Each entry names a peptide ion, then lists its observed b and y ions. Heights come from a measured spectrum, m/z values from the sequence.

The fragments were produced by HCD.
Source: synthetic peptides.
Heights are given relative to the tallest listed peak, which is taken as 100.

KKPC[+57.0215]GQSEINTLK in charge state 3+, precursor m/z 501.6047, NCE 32
  129.102 , 70 [b2++]
  147.113 , 42 [y1]
  257.197 , 10 [b2]
  257.644 , 1 [b4++]
  260.197 , 21 [y2]
  286.155 , 29 [b5++]
  350.184 , 6 [b6++]
  354.250 , 2 [b3]
  361.245 , 22 [y3]
  393.700 , 4 [b7++]
  402.727 , 4 [y7++]
  458.221 , 9 [b8++]
  475.287 , 53 [y4]
  514.281 , 4 [b4]
  514.763 , 7 [b9++]
  571.785 , 13 [b10++]
  575.282 , 3 [y10++]
  588.372 , 86 [y5]
  622.309 , 12 [b11++]
  623.808 , 46 [y11++]
  678.851 , 12 [b12++]
  687.856 , 29 [y12++]
  717.414 , 41 [y6]
  804.446 , 100 [y7]
  932.505 , 4 [y8]
  989.526 , 12 [y9]
  1028.519 , 2 [b9]
  1142.562 , 2 [b10]
  1149.557 , 7 [y10]
  1243.610 , 1 [b11]

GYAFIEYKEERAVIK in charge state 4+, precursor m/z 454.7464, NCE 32
  147.113 , 40 [y1]
  221.092 , 41 [b2]
  260.197 , 22 [y2]
  292.129 , 6 [b3]
  293.705 , 2 [y5++]
  358.227 , 11 [y6++]
  359.265 , 1 [y3]
  379.221 , 4 [y9+++]
  422.235 , 1 [y10+++]
  422.748 , 5 [y7++]
  430.302 , 2 [y4]
  459.929 , 21 [y11+++]
  486.795 , 26 [y8++]
  508.952 , 18 [y12+++]
  532.631 , 13 [y13+++]
  568.327 , 71 [y9++]
  586.404 , 5 [y5]
  632.848 , 95 [y10++]
  689.390 , 100 [y11++]
  715.446 , 10 [y6]
  762.925 , 14 [y12++]
  844.489 , 22 [y7]
  972.584 , 9 [y8]
  1135.647 , 9 [y9]
  1264.690 , 2 [y10]

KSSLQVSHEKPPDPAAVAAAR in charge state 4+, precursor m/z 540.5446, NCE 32
  175.119 , 28 [y1]
  216.134 , 10 [b2]
  317.193 , 19 [y3]
  363.716 , 36 [y8++]
  388.230 , 71 [y4]
  440.242 , 5 [b12+++]
  477.256 , 5 [y14+++]
  478.584 , 39 [b13+++]
  487.299 , 51 [y5]
  498.759 , 15 [b9++]
  510.935 , 11 [b14+++]
  518.283 , 21 [y11++]
  534.614 , 20 [b15+++]
  544.309 , 8 [b5]
  558.336 , 66 [y6]
  581.976 , 6 [y17+++]
  611.333 , 7 [b11++]
  629.373 , 21 [y7]
  677.692 , 18 [y20+++]
  717.373 , 24 [b13++]
  726.426 , 100 [y8]
  801.418 , 8 [b15++]
  996.511 , 8 [b9]
  1035.558 , 7 [y11]

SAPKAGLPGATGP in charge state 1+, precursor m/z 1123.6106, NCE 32
  116.071 , 2 [y1]
  159.076 , 1 [b2]
  173.092 , 4 [y2]
  274.140 , 5 [y3]
  402.198 , 3 [y5]
  455.261 , 10 [b5]
  499.251 , 100 [y6]
  512.283 , 10 [b6]
  612.335 , 6 [y7]
  625.367 , 23 [b7]
  722.420 , 2 [b8]
  740.394 , 3 [y9]
  850.478 , 14 [b10]
  868.489 , 2 [y10]
  951.526 , 5 [b11]
  965.541 , 18 [y11]
  1008.547 , 3 [b12]

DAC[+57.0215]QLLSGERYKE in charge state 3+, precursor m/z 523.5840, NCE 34
  148.060 , 17 [y1]
  187.071 , 35 [b2]
  276.155 , 6 [y2]
  298.164 , 1 [y4++]
  347.102 , 20 [b3]
  391.196 , 6 [y6++]
  434.712 , 38 [y7++]
  439.219 , 2 [y3]
  475.161 , 6 [b4]
  491.254 , 43 [y8++]
  547.796 , 32 [y9++]
  588.245 , 4 [b5]
  595.320 , 10 [y4]
  611.825 , 16 [y10++]
  691.840 , 28 [y11++]
  724.362 , 5 [y5]
  727.359 , 1 [y12++]
  781.384 , 30 [y6]
  868.416 , 100 [y7]
  981.500 , 51 [y8]
  1094.584 , 19 [y9]

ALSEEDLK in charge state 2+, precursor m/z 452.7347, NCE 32
  147.113 , 13 [y1]
  185.128 , 22 [b2]
  260.197 , 32 [y2]
  272.160 , 2 [b3]
  317.158 , 1 [y5++]
  360.674 , 1 [y6++]
  375.224 , 9 [y3]
  417.216 , 1 [y7++]
  504.266 , 13 [y4]
  633.309 , 9 [y5]
  720.341 , 100 [y6]
  833.425 , 5 [y7]

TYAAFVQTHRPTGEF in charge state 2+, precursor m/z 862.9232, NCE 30
  265.118 , 77 [b2]
  336.155 , 97 [b3]
  407.193 , 58 [b4]
  453.198 , 5 [y4]
  510.251 , 4 [b9++]
  550.251 , 40 [y5]
  554.261 , 24 [b5]
  586.296 , 13 [y10++]
  653.329 , 14 [b6]
  659.831 , 22 [y11++]
  687.352 , 8 [b12++]
  695.349 , 26 [y12++]
  706.352 , 46 [y6]
  730.868 , 50 [y13++]
  780.384 , 20 [b14++]
  781.388 , 11 [b7]
  812.399 , 11 [y14++]
  843.411 , 55 [y7]
  944.458 , 59 [y8]
  1072.517 , 100 [y9]
  1171.585 , 71 [y10]
  1175.596 , 28 [b10]
  1318.654 , 43 [y11]
  1389.691 , 20 [y12]
  1460.728 , 20 [y13]

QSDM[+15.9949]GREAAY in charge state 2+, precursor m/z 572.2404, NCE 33
  182.081 , 100 [y1]
  216.098 , 13 [b2]
  253.118 , 24 [y2]
  331.125 , 5 [b3]
  446.185 , 6 [b8++]
  481.703 , 14 [b9++]
  609.299 , 4 [y5]
  666.321 , 31 [y6]
  813.356 , 17 [y7]
  891.362 , 6 [b8]
  928.383 , 28 [y8]
  962.400 , 11 [b9]
  1015.415 , 22 [y9]

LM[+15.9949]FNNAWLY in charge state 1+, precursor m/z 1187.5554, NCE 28
  182.081 , 8 [y1]
  261.127 , 25 [b2]
  408.195 , 9 [b3]
  522.238 , 19 [b4]
  636.281 , 27 [b5]
  707.318 , 100 [b6]
  893.397 , 46 [b7]
  927.436 , 12 [y7]
  1006.482 , 56 [b8]

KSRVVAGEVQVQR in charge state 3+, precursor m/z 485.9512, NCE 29
  175.119 , 11 [y1]
  201.627 , 2 [y3++]
  236.156 , 1 [b4++]
  265.656 , 6 [y4++]
  285.690 , 6 [b5++]
  303.178 , 22 [y2]
  315.190 , 16 [y5++]
  321.208 , 9 [b6++]
  349.719 , 6 [b7++]
  372.235 , 1 [b3]
  379.711 , 1 [y6++]
  402.246 , 57 [y3]
  408.222 , 2 [y7++]
  414.240 , 51 [b8++]
  443.741 , 1 [y8++]
  463.775 , 36 [b9++]
  471.304 , 1 [b4]
  527.804 , 19 [b10++]
  530.305 , 100 [y4]
  570.372 , 7 [b5]
  577.338 , 5 [b11++]
  620.860 , 3 [y11++]
  629.373 , 34 [y5]
  641.409 , 7 [b6]
  664.376 , 34 [y12++]
  698.431 , 6 [b7]
  758.416 , 5 [y6]
  815.437 , 11 [y7]
  827.473 , 35 [b8]
  886.474 , 6 [y8]
  926.542 , 9 [b9]
  1054.600 , 1 [b10]

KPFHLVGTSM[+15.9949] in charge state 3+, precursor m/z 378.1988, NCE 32
  166.053 , 80 [y1]
  226.155 , 7 [b2]
  253.085 , 20 [y2]
  255.645 , 14 [b4++]
  312.187 , 17 [b5++]
  361.721 , 11 [b6++]
  373.223 , 10 [b3]
  390.232 , 10 [b7++]
  440.756 , 4 [b8++]
  510.282 , 100 [b4]
  623.366 , 39 [b5]
  722.435 , 10 [b6]
  779.456 , 9 [b7]
  880.504 , 2 [b8]

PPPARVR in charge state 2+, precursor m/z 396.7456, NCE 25
  175.119 , 6 [y1]
  195.113 , 4 [b2]
  299.693 , 16 [y5++]
  348.219 , 100 [y6++]
  598.378 , 27 [y5]
  618.372 , 2 [b6]
  695.431 , 12 [y6]